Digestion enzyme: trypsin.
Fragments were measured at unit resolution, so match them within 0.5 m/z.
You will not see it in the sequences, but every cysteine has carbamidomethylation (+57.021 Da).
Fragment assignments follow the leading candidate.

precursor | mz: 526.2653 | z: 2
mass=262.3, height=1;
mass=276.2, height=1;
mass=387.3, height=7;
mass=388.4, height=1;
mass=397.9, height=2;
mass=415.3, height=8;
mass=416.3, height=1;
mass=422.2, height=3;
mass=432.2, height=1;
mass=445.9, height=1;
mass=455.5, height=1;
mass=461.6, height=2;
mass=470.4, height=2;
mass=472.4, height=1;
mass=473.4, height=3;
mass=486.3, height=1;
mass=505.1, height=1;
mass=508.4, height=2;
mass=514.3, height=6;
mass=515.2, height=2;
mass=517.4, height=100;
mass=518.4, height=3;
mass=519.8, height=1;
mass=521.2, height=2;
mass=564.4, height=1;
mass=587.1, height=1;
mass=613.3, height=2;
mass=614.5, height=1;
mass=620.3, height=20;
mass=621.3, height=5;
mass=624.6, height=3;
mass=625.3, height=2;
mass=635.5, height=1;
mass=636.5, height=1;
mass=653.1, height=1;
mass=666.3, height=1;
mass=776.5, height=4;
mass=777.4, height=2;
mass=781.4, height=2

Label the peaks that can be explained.
422.2 y3, 521.2 y4, 620.3 y5, 776.5 y7, 415.3 b4-NH3, 514.3 b5-NH3, 517.4 parent-H2O++, 416.3 b4-NH3 M+1, 515.2 b5-NH3 M+1, 621.3 y5 M+1, 777.4 y7 M+1

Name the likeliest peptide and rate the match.
QFGVVVCDK [0.99]

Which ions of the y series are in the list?
y3, y4, y5 and y7.

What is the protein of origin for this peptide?
Sema domain-containing protein (A0A8W8HS29), residues 495 to 503 (not unique: other genes encoding it, 3).

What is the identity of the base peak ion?
The peak at m/z 517.4 comes from parent-H2O++, that is, the whole peptide after loss of water.

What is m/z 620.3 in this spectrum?
m/z 620.3 = y5; the last 5 residues (VVCDK), charge 1+.